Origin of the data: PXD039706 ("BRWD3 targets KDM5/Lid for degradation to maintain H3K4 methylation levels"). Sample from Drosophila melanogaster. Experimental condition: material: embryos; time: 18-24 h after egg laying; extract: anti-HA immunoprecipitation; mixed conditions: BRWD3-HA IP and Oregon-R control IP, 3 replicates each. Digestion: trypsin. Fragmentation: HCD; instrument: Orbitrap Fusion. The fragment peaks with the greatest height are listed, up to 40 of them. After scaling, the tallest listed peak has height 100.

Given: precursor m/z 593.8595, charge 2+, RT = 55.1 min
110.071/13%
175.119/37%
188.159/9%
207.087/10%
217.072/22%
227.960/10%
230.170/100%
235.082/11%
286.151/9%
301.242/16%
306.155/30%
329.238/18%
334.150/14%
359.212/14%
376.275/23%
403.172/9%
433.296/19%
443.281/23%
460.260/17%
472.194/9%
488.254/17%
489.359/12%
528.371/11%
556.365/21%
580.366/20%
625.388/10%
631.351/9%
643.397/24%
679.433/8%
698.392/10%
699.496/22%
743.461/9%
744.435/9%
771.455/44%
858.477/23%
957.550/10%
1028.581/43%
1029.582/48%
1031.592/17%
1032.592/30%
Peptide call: [TMT6plex]-VNLSQLQR (firm)
Modified residues: a TMT 6/10/11-plex tag on the N-terminus
Mass error: +1.0 ppm
Explained intensity: 45%
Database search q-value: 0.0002
Order not fixed by the main ion series: L6-Q7
Assignments:
110.071/13% <?>
175.119/37% <y(1)>
188.159/9% <?>
207.087/10% <?>
217.072/22% <?>
227.960/10% <?>
230.170/100% <tag ion>
235.082/11% <?>
286.151/9% <y(2)-NH3>
301.242/16% <a(1)>
306.155/30% <?>
329.238/18% <b(1)>
334.150/14% <?>
359.212/14% <?>
376.275/23% <?>
403.172/9% <?>
433.296/19% <?>
443.281/23% <b(2)>
460.260/17% <?>
472.194/9% <?>
488.254/17% <?>
489.359/12% <?>
528.371/11% <a(3)>
556.365/21% <b(3)>
580.366/20% <?>
625.388/10% <b(4)-H2O>
631.351/9% <y(5)>
643.397/24% <b(4)>
679.433/8% <?>
698.392/10% <?>
699.496/22% <?>
743.461/9% <a(5)>
744.435/9% <y(6)>
771.455/44% <b(5)>
858.477/23% <y(7)>
957.550/10% <?>
1028.581/43% <?>
1029.582/48% <?>
1031.592/17% <?>
1032.592/30% <?>